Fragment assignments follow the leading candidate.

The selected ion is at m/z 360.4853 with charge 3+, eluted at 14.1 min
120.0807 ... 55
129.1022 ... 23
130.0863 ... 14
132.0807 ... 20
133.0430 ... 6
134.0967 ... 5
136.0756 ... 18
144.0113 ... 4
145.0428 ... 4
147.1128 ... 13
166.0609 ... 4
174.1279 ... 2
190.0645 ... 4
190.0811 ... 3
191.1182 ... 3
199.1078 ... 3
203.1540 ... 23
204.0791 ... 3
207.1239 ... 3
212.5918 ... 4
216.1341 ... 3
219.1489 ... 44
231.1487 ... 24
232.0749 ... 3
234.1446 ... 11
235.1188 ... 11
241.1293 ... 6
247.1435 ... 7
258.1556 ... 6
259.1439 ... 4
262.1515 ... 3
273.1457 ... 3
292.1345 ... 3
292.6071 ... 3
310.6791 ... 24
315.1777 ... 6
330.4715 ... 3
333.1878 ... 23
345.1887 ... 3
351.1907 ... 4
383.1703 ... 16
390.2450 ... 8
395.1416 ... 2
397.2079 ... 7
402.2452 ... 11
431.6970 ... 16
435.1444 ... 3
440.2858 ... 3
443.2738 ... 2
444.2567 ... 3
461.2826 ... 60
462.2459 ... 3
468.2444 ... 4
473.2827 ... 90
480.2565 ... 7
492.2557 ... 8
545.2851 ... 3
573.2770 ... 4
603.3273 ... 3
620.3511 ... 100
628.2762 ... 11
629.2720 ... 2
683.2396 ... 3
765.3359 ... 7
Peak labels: 129.1022 = y1-H2O, 136.0756 = imm. Y, 383.1703 = y6^2+, 431.6970 = y7^2+, 130.0863 = y1-NH3, 147.1128 = y1, 628.2762 = y5, 234.1446 = y2, 765.3359 = y6, 397.2079 = y3, 133.0430 = imm. C(cam), 468.2444 = y4, 190.0645 = a1, 683.2396 = b5, 216.1341 = y2-H2O, 199.1078 = y3^2+
Best match: [Carbamidomethyl]-C[Carbamidomethyl]PHC[Carbamidomethyl]AYSK (0.90)
Modifications: carbamidomethylation on the N-terminus, carbamidomethylation on C1 and carbamidomethylation on C4; Mass error: +1.5 ppm; Matched intensity: 20%; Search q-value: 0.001; From protein: Longitudinals lacking protein, isoforms F/I/K/T-like isoform X4 (LOC113498135, A0A7E5VZX1); Protein positions: 368-375; Residues whose order the peaks leave open: none

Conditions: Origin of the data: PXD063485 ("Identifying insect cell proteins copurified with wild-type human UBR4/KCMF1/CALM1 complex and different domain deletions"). The sample analysed here came from Trichoplusia ni. The sample: strain: High Five cells; material: purified recombinant human UBR4/KCMF1/CALM1 complex with copurified insect proteins; extract: HisTrap affinity and size-exclusion purification. Proteins were proteolysed with trypsin. Instrument and fragmentation method: Orbitrap Exploris 480, HCD.